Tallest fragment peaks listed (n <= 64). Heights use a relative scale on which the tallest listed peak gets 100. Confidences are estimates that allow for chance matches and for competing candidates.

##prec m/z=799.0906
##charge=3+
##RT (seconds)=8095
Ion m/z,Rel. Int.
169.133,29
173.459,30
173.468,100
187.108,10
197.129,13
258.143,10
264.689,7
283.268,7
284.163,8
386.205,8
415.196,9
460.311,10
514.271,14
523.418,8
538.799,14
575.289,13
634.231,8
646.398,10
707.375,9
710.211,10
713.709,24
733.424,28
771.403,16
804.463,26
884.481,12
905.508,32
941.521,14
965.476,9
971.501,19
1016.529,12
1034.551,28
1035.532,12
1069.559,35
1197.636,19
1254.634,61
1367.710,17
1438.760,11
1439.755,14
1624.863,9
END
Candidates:
1. SGIPVSMVK[+58.0055]ALGYETASWSLIK | 0.75
Measured neutral mass: 2394.250 Da
Peak identities: 169.133 (internal PV-CO), 187.108 (internal VS), 197.129 (internal PV), 258.143 (b3), 284.163 (internal PVS), 460.311 (y4), 514.271 (internal PVSMV), 646.398 (y5), 733.424 (y6), 771.403 (b8), 804.463 (y7), 905.508 (y8), 971.501 (y17++), 1016.529 (y9-H2O), 1034.551 (y9), 1069.559 (y19++), 1254.634 (y11), 1367.710 (y12), 1438.760 (y13), 1439.755 (y13 iso1), 1624.863 (y14)

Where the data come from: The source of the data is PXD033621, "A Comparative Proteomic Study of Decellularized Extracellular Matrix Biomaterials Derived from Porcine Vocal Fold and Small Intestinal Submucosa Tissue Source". Sample organism: Sus scrofa. Proteins were digested with trypsin. The mass spectrometer was Orbitrap Fusion.